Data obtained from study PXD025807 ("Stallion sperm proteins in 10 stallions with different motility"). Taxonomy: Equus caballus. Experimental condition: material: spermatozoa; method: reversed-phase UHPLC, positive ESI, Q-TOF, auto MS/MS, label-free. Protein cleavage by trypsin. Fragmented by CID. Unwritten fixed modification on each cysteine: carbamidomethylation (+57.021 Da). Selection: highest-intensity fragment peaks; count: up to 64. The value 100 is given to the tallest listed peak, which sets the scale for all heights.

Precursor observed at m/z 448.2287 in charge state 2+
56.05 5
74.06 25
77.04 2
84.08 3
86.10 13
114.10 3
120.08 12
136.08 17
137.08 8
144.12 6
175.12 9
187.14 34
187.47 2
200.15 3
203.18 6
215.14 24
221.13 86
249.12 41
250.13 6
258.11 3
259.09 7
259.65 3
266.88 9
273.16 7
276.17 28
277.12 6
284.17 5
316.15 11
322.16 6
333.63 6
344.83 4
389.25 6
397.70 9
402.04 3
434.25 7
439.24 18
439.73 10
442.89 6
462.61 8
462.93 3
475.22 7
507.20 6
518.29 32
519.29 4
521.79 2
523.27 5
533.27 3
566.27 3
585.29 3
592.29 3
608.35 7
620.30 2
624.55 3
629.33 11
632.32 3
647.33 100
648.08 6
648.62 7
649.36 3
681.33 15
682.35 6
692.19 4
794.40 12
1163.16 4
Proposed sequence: TFEEITR
Reliability: 99%
Elemental formula: C39H62N10O14
Calculated mass: 894.4447 Da
Intensity explained: 64%
Backbone bonds with an ion: 6 of 6
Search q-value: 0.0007
Neutral mass: 894.443 Da
Order taken from the database: none
Ion assignments:
- 175.12: y1
- 276.17: y2
- 389.25: y3
- 518.29: y4
- 259.65: y4^2+
- 647.33: y5
- 794.40: y6
- 397.70: y6^2+
- 249.12: b2
- 507.20: b4
- 629.33: y5-H2O
- 74.06: a1
- 221.13: a2
- 187.14: int. IT-CO
- 215.14: int. IT
- 259.09: int. EE
- 86.10: imm(L/I)
- 120.08: imm(F)